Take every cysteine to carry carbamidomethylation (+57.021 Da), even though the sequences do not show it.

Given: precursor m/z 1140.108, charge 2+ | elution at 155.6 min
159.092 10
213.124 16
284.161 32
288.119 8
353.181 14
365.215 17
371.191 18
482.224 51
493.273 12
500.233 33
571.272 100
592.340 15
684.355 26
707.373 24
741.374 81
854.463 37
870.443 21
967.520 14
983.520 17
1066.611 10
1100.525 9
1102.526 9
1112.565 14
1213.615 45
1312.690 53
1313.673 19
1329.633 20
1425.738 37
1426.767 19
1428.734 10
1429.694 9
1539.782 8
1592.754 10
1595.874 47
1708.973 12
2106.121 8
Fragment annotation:
365.215 y3
493.273 y4
592.340 y5
707.373 y6
870.443 y7
983.520 y8
1112.565 y9
1213.615 y10
1312.690 y11
1425.738 y12
1595.874 y14
1708.973 y15
213.124 b2
284.161 b3
371.191 b4
500.233 b5
571.272 b6
684.355 b7
741.374 b8
854.463 b9
1066.611 b11
353.181 b4-H2O
482.224 b5-H2O
288.119 internal-ASE
Sequence: [+42.0106]-AVASEALGLLVTELYDVQAFK
P(correct): 99%
Not ruled out: nothing close
Chemical formula: C105H167N23O33; Monoisotopic mass: 2278.2097 Da; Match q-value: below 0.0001; From protein: Uridine 5'-monophosphate synthase (Umps, G3GSP0); Residues: 2-22; Precursor neutral mass: 2278.201 Da

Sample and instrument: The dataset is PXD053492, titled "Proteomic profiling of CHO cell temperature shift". The specimen is from Cricetulus griseus. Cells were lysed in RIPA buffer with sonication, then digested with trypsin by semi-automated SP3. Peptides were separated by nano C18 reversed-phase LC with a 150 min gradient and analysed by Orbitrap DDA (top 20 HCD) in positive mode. Proteins were cut into peptides with trypsin. The mass spectrometer used was Orbitrap Eclipse, with HCD as the fragmentation method.